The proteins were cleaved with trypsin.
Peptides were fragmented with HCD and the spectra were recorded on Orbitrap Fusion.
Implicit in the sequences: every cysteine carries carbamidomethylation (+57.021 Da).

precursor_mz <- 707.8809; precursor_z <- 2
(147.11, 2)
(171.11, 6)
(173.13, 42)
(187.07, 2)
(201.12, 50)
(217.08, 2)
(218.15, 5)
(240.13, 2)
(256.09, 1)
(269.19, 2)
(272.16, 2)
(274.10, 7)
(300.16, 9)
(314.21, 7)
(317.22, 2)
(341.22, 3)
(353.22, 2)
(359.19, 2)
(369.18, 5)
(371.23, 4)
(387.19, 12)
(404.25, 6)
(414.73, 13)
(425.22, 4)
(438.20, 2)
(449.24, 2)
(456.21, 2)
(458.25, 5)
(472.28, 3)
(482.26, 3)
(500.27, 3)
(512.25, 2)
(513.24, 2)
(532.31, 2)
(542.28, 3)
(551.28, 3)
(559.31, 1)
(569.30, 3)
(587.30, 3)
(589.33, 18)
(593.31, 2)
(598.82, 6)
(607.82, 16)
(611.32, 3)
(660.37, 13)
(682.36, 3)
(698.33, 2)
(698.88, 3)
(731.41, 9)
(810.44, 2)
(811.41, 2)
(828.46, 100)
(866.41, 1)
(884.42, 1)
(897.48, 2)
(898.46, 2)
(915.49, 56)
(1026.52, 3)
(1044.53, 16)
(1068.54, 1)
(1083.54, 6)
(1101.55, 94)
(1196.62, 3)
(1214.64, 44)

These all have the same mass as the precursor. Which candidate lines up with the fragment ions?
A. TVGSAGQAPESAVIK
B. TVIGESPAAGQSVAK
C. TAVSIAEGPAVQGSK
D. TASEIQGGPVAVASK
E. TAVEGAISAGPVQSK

It's B: TVIGESPAAGQSVAK.

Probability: 0.99
Labelled peaks: 828.46 = y9+, 1101.55 = y12+, 915.49 = y10+, 201.12 = b2+, 1214.64 = y13+, 173.13 = a2+, 589.33 = y6+, 1044.53 = y11+, 607.82 = y13++, 660.37 = y7+, 414.73 = y9++, 387.19 = internal-IGES, 300.16 = internal-IGE, 731.41 = y8+, 314.21 = b3+, 274.10 = internal-GES, 171.11 = internal-IG, 404.25 = y4+, 598.82 = y13-H2O++, 1083.54 = y12-H2O+, 218.15 = y2+, 458.25 = y10++, 425.22 = internal-PAAGQ, 371.23 = b4+, 482.26 = b5-H2O+, 587.30 = b6+, 1026.52 = y11-H2O+, 569.30 = b6-H2O+, 542.28 = y12-H2O++, 472.28 = a5+, 500.27 = b5+, 551.28 = y12++, 1196.62 = y13-H2O+, 698.88 = parent-H2O++, 512.25 = internal-PAAGQS, 217.08 = internal-ES, 147.11 = y1+, 187.07 = internal-GE, 532.31 = y5+, 240.13 = internal-PAA, 898.46 = y10-NH3+, 353.22 = b4-H2O+, 897.48 = y10-H2O+, 317.22 = y3+, 449.24 = y10-H2O++, 559.31 = a6+, 256.09 = internal-GES-H2O